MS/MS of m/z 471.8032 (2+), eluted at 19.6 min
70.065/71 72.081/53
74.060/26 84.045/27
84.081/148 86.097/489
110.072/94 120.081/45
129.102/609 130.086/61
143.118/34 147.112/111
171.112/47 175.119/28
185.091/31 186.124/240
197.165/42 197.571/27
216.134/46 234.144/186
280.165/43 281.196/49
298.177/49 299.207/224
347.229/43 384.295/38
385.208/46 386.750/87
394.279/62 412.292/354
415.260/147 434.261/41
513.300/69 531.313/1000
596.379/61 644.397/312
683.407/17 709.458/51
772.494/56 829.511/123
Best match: LGKIPSISK, probability 0.99
Modified residues: none; Precursor mass error: +0.9 ppm; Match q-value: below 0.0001; Protein: 3-hydroxybutyryl-CoA dehydrogenase (SMACR_07053, A0A8S8ZZ37); Neutral mass: 941.592 Da; Order taken from the database: none
Ion assignments:
70.065/71(immonium P) 72.081/53(?)
74.060/26(?) 84.045/27(?)
84.081/148(immonium K-NH3) 86.097/489(immonium L/I)
110.072/94(?) 120.081/45(?)
129.102/609(y1-H2O) 130.086/61(y1-NH3)
143.118/34(a2) 147.112/111(y1)
171.112/47(b2) 175.119/28(?)
185.091/31(PS internal) 186.124/240(GK internal)
197.165/42(?) 197.571/27(?)
216.134/46(y2-H2O) 234.144/186(y2)
280.165/43(IPS-H2O internal) 281.196/49(b3-H2O)
298.177/49(IPS internal) 299.207/224(b3)
347.229/43(y3) 384.295/38(a4)
385.208/46(PSIS internal) 386.750/87(y7^2)
394.279/62(b4-H2O) 412.292/354(b4)
415.260/147(y8^2) 434.261/41(y4)
513.300/69(y5-H2O) 531.313/1000(y5)
596.379/61(b6) 644.397/312(y6)
683.407/17(?) 709.458/51(b7)
772.494/56(y7) 829.511/123(y8)

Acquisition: Species of origin: Sordaria macrospora. The sample: strain: R19027 (wild type); genotype: wild type; genome: PRJNA391581; material: mycelium; time: 7 days; medium: BMM liquid medium; method: trypsin digestion, pH 8. The proteins had been digested by trypsin.